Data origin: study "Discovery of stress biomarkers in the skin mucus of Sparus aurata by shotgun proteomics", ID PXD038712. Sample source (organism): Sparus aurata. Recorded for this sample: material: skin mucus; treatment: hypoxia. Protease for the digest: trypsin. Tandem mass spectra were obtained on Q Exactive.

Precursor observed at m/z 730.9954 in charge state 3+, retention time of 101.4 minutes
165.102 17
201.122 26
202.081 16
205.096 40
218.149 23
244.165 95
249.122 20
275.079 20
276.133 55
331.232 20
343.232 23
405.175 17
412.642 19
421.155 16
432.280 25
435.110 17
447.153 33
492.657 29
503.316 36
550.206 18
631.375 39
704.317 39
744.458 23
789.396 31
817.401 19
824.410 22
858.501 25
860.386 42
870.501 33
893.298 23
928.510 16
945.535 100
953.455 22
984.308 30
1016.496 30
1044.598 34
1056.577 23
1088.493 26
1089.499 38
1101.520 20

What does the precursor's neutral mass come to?
Applying (m/z − 1.00728) × 3 yields 2189.964 Da.

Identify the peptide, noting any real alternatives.
  FQNC[Carbamidomethyl]C[Carbamidomethyl]NC[Carbamidomethyl]YVSNLQATLAK (confidence 0.99)

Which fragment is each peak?
y2-NH3: 201.122
y2: 218.149
b2: 276.133
y3: 331.232
y4: 432.280
internal NC[Carbamidomethyl]C[Carbamidomethyl]: 435.110
y5: 503.316
b4: 550.206
y6: 631.375
y7: 744.458
y8: 858.501
y9-NH3: 928.510
y9: 945.535
b7: 984.308
y10: 1044.598